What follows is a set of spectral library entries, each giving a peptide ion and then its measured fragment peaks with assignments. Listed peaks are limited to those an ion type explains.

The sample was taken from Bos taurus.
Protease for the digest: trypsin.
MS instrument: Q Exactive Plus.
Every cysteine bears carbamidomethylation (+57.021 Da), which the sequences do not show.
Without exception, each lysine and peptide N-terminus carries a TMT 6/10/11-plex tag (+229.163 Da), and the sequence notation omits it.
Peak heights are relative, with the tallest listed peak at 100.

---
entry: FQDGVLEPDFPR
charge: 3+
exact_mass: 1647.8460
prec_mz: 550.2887
mz: [102.0551, 120.0808, 158.0925, 175.1185, 230.1697, 255.1446, 419.2395, 620.3229, 631.3196, 677.3450, 776.4066]
RelativeIntensity: [11, 40, 15, 59, 100, 16, 27, 14, 25, 32, 13]
ann: ["imm(E)", "imm(F)", "y1-NH3", "y1", "tag ion", "y2-NH3", "y3", "b3", "y5", "b4", "b5"]
Chance of being right: 99%

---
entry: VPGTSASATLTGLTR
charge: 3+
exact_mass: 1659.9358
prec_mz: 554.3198
mz: [158.0921, 159.0761, 175.1187, 230.1698, 259.1393, 301.2428, 329.2379, 446.2697, 483.3111, 547.3185, 566.3498, 584.3599, 653.3803, 660.4034, 671.3907, 742.4274, 761.4508, 811.4476, 832.4918, 919.5222]
RelativeIntensity: [10, 13, 33, 100, 17, 23, 83, 29, 18, 59, 17, 28, 23, 25, 30, 18, 33, 12, 14, 14]
ann: ["y1-NH3", "int GT", "y1", "tag ion", "y2-NH3", "a1", "b1", "y4", "b3", "y5", "b4-H2O", "b4", "b5-H2O", "y6", "b5", "b6", "y7", "b7-H2O", "y8", "y9"]
Chance of being right: 99%

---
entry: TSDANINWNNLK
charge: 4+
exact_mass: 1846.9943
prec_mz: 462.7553
mz: [159.0914, 230.1697, 331.2166, 376.2749, 400.2387, 418.2485, 489.3603, 533.2756, 586.3780, 603.3970, 604.3131, 690.3621, 718.3539, 831.4363, 945.4824]
RelativeIntensity: [39, 47, 7, 100, 9, 11, 16, 62, 7, 5, 18, 6, 30, 6, 8]
ann: ["imm(W)", "tag ion", "b1", "y1", "b2-H2O", "b2", "y2", "b3", "y3-NH3", "y3", "b4", "a5", "b5", "b6", "b7"]
Chance of being right: 99%

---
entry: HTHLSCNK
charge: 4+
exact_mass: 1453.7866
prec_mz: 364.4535
mz: [110.0714, 133.0426, 230.1698, 269.1550, 294.1649, 303.1710, 339.2334, 359.7142, 367.2272, 376.2749, 394.2235, 403.2296, 450.2646, 468.2758, 473.2898, 605.3347]
RelativeIntensity: [51, 12, 100, 4, 12, 37, 4, 11, 13, 32, 14, 13, 6, 15, 8, 14]
ann: ["imm(H)", "imm(C(cam))", "tag ion", "b5+++", "b3-H2O++", "b3++", "a1", "b4++", "b1", "y1", "b5-H2O++", "b5++", "b2-H2O", "b2", "y2-NH3", "b3"]
Chance of being right: 99%

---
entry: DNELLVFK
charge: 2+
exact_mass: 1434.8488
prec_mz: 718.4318
mz: [102.0551, 120.0807, 230.1697, 317.2011, 376.2749, 523.3435, 588.2800, 814.4406]
RelativeIntensity: [7, 26, 100, 7, 39, 8, 8, 21]
ann: ["imm(E)", "imm(F)", "tag ion", "a1", "y1", "y2", "b3", "b5"]
Chance of being right: 98%